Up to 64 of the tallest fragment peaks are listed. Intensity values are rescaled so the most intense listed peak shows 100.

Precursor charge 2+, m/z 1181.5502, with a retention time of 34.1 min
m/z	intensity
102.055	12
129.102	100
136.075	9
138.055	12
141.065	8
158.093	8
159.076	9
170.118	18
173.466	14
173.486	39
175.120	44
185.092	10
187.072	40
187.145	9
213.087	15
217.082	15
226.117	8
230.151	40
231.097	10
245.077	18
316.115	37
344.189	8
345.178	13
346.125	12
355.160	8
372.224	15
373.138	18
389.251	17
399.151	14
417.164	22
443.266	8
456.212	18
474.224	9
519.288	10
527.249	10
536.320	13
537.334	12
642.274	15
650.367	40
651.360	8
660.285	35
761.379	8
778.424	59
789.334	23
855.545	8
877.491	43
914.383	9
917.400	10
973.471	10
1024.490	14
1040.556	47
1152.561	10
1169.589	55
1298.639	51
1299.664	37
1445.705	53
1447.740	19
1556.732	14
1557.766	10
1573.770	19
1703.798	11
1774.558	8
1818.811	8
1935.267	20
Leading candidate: ADETKDEQFEEYVQNFK[hydroxyisobutyryl]R
Confidence: probable
Modified residues: hydroxyisobutyrylation on K17; Intensity explained: 67%; Backbone bonds with an ion: 15 of 17; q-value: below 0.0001; Taxon: Mus musculus; Measured neutral mass: 2361.086 Da
Labelled peaks:
- 175.120: y1
- 389.251: y2
- 536.320: y3
- 650.367: y4
- 778.424: y5
- 877.491: y6
- 1040.556: y7
- 1169.589: y8
- 1298.639: y9
- 1445.705: y10
- 1573.770: y11
- 973.471: y14^2+
- 187.072: b2
- 316.115: b3
- 417.164: b4
- 660.285: b6
- 789.334: b7
- 158.093: y1-NH3
- 372.224: y2-NH3
- 519.288: y3-NH3
- 1152.561: y8-NH3
- 1556.732: y11-NH3
- 399.151: b4-H2O
- 527.249: b5-H2O
- 642.274: b6-H2O
- 159.076: a2
- 213.087: int(ET-H2O)
- 217.082: int(DE-CO)
- 230.151: int(TK)
- 231.097: int(ET)
- 245.077: int(DE)
- 345.178: int(TKD)
- 346.125: int(DET)
- 373.138: int(DEQ)
- 474.224: int(DETK)
- 102.055: imm E
- 136.075: imm Y

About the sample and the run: The specimen is from Mus musculus. Digested with trypsin. Instrument used: Q Exactive Plus. Fragmentation used: HCD.